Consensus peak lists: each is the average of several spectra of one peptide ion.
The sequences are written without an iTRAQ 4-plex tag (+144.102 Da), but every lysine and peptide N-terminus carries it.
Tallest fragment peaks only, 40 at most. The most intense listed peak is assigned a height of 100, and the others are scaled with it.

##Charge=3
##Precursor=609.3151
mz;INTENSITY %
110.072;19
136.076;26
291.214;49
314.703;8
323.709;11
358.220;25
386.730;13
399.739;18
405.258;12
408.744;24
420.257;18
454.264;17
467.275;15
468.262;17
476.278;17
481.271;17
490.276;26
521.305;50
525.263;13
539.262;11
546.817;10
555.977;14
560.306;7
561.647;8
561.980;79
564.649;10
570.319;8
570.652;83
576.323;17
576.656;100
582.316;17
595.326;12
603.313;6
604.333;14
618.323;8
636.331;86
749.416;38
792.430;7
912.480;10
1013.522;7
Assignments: 291.214 [y1 +K] | 420.257 [y2 +E] | 521.305 [y3 +T] | 636.331 [y4 +D] | 749.416 [y5 +I] | 912.480 [y6 +Y] | 1013.522 [y7 +T] | 323.709 [b3^2+ +KQT] | 539.262 [b6^2+ +S[Phospho]TY] | 618.323 [y4-H2O] | 314.703 [b3-H2O^2+] | 358.220 [b4-H3PO4^2+] | 408.744 [b5-H3PO4^2+] | 490.276 [b6-H3PO4^2+] | 546.817 [b7-H3PO4^2+] | 604.333 [b8-H3PO4^2+] | 576.656 [parent-H3PO4^3+] | 603.313 [parent-H2O^3+] | 136.076 [imm(Y)]
Proposed peptides:
#1 KQTS[Phospho]TYIDTEK, probability 75%
#2 KQT[Phospho]STYIDTEK, probability 25%
Species: Plasmodium falciparum

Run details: The sample was sourced from Plasmodium falciparum. Which fragmentation method? HCD.